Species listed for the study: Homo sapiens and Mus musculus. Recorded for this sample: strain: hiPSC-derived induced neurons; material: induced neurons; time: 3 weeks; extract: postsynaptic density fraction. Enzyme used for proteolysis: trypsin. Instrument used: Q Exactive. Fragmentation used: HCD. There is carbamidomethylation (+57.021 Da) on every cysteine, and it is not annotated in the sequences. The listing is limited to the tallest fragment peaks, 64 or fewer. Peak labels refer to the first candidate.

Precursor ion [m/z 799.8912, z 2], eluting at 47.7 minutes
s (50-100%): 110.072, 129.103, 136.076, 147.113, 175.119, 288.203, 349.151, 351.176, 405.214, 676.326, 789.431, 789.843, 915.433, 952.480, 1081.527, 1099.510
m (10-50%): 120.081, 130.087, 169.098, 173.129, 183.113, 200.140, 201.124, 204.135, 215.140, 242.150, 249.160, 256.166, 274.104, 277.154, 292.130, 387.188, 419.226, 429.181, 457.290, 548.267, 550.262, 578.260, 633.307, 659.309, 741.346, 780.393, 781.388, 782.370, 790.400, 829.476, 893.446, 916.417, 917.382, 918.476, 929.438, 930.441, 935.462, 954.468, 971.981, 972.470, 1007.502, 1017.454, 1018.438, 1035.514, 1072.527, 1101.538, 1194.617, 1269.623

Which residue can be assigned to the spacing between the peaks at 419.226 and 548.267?
The gap amounts to 129.041; the matching residue is glutamate (E) at residue mass 129.043.

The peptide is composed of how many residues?
A total of 14 residues.

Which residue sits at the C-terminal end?
Residue: lysine (K).

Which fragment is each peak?
y1-H2O at 129.103, y1-NH3 at 130.087, Y immonium at 136.076, y1 at 147.113, a2 at 173.129, b2-H2O at 183.113, y2-H2O at 200.140, b2 at 201.124, int SEG at 274.104, b4 at 387.188, int YLQ at 405.214, y4 at 419.226, y5 at 548.267, y9(2+) at 550.262, y6-NH3 at 659.309, y6 at 676.326, y8-NH3 at 935.462, y8 at 952.480, y9-CH4SO at 1035.514, y9 at 1099.510, y11 at 1269.623

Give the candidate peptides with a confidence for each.
ISEGLM[Oxidation]YLQENSAK
Posterior probability: 99%

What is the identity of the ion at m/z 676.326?
Peak m/z 676.326 -> y6: the last 6 residues (QENSAK), charge 1+.

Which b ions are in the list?
b2 and b4.